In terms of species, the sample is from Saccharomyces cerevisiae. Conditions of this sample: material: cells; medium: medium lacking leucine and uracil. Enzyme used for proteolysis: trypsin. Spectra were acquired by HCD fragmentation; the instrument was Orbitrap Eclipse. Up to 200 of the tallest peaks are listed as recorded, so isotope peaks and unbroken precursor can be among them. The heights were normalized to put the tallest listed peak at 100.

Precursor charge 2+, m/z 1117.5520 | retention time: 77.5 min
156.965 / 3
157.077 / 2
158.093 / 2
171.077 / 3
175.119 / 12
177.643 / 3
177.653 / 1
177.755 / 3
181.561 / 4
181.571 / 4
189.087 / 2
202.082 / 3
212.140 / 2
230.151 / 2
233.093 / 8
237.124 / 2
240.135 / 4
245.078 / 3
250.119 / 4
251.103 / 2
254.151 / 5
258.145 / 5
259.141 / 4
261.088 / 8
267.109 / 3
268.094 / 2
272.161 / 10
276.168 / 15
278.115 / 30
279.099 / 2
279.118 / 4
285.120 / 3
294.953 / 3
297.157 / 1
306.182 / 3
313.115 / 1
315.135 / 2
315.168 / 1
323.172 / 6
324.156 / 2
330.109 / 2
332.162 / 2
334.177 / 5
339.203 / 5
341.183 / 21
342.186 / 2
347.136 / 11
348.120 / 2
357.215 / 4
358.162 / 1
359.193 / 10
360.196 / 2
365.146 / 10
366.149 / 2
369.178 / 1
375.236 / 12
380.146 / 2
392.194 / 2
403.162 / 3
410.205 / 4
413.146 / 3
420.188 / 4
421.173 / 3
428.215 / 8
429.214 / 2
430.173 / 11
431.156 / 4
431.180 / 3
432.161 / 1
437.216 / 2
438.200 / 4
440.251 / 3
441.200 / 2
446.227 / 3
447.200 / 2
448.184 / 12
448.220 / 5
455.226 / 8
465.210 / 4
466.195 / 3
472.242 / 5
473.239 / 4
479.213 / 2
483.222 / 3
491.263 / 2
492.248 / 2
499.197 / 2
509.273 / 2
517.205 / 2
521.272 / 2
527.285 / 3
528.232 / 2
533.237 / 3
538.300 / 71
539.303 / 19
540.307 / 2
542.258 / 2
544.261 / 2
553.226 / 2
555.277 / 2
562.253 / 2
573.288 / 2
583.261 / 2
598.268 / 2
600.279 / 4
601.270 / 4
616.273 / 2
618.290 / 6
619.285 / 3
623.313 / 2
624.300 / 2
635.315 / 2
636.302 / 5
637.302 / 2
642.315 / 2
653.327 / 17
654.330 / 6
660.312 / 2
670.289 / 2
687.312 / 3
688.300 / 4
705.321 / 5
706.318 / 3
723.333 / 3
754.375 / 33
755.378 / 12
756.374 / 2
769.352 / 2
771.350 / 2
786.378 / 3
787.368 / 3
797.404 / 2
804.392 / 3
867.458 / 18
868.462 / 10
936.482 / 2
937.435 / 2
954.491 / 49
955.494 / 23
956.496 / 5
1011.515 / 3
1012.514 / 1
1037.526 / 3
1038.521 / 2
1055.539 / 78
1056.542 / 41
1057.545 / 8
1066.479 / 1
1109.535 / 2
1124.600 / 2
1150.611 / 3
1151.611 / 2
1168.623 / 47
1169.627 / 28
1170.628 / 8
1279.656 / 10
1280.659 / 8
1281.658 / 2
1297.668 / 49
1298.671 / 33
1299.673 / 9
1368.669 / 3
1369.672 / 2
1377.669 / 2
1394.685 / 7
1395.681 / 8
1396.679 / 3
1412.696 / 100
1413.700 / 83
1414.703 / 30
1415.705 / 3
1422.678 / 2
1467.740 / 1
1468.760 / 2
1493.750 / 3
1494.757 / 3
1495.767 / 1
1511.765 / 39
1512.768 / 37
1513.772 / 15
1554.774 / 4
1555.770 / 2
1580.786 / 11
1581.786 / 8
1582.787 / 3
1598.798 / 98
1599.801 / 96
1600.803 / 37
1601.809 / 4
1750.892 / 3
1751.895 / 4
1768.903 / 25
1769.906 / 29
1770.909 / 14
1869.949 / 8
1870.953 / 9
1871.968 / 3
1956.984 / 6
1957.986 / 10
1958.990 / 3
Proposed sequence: YNSTK(+42.01)SVDELTSLTDYVTR (confident, 99%)
Mods: acetylation on K5
Elemental formula: C96H152N24O37
Calculated monoisotopic mass: 2233.0750 Da
Error: +6.5 ppm
Matched intensity: 87%
Bond coverage: 17 of 18
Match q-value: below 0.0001
Residues whose order the peaks leave open: Y1-N2
Annotated peaks: 175.119 = y1, 276.168 = y2, 375.236 = y3, 538.300 = y4, 653.327 = y5, 754.375 = y6, 867.458 = y7, 954.491 = y8, 1055.539 = y9, 1168.623 = y10, 1297.668 = y11, 1412.696 = y12, 1511.765 = y13, 1598.798 = y14, 1768.903 = y15, 1869.949 = y16, 1956.984 = y17, 278.115 = b2, 365.146 = b3, 466.195 = b4, 636.302 = b5, 723.333 = b6, 937.435 = b8, 1066.479 = b9, 158.093 = y1-NH3, 259.141 = y2-NH3, 521.272 = y4-NH3, 635.315 = y5-H2O, 936.482 = y8-H2O, 1037.526 = y9-H2O, 1150.611 = y10-H2O, 1279.656 = y11-H2O, 1394.685 = y12-H2O, 1395.681 = y12-NH3, 1493.750 = y13-H2O, 1580.786 = y14-H2O, 1750.892 = y15-H2O, 261.088 = b2-NH3, 347.136 = b3-H2O, 348.120 = b3-NH3, 448.184 = b4-H2O, 618.290 = b5-H2O, 705.321 = b6-H2O, 804.392 = b7-H2O, 250.119 = a2, 438.200 = a4, 171.077 = int(ST-H2O), 189.087 = int(ST), 202.082 = int(NS), 230.151 = int(K(+42.01)S-CO), 240.135 = int(K(+42.01)S-H2O), 245.078 = int(DE), 251.103 = int(DY-CO), 254.151 = int(TK(+42.01)-H2O), 258.145 = int(K(+42.01)S), 272.161 = int(TK(+42.01)), 279.099 = int(DY), 339.203 = int(K(+42.01)SV-H2O), 341.183 = int(STK(+42.01)-H2O), 357.215 = int(K(+42.01)SV), 358.162 = int(DEL), 359.193 = int(STK(+42.01)), 380.146 = int(TDY), 431.180 = int(SVDE), 446.227 = int(STK(+42.01)S), 472.242 = int(K(+42.01)SVD), 473.239 = int(NSTK(+42.01)), 479.213 = int(TDYV), 279.118 = b2 isotope, 342.186 = int(STK(+42.01)-H2O) isotope, 360.196 = int(STK(+42.01)) isotope, 366.149 = b3 isotope, 539.303 = y4 isotope, 540.307 = y4 2nd isotope, 637.302 = b5 isotope, 654.330 = y5 isotope, 706.318 = b6-H2O isotope, 755.378 = y6 isotope, 756.374 = y6 2nd isotope, 868.462 = y7 isotope, 955.494 = y8 isotope, 956.496 = y8 2nd isotope, 1038.521 = y9-H2O isotope, 1056.542 = y9 isotope, 1057.545 = y9 2nd isotope, 1151.611 = y10-H2O isotope, 1169.627 = y10 isotope, 1170.628 = y10 2nd isotope, 1280.659 = y11-H2O isotope, 1281.658 = y11-H2O 2nd isotope, 1298.671 = y11 isotope, 1299.673 = y11 2nd isotope, 1396.679 = y12-NH3 isotope, 1413.700 = y12 isotope, 1414.703 = y12 2nd isotope, 1415.705 = y12 3rd isotope, 1494.757 = y13-H2O isotope, 1495.767 = y13-H2O 2nd isotope, 1512.768 = y13 isotope, 1513.772 = y13 2nd isotope, 1581.786 = y14-H2O isotope, 1582.787 = y14-H2O 2nd isotope, 1599.801 = y14 isotope, 1600.803 = y14 2nd isotope, 1601.809 = y14 3rd isotope, 1751.895 = y15-H2O isotope, 1769.906 = y15 isotope, 1770.909 = y15 2nd isotope, 1870.953 = y16 isotope, 1871.968 = y16 2nd isotope, 1957.986 = y17 isotope, 1958.990 = y17 2nd isotope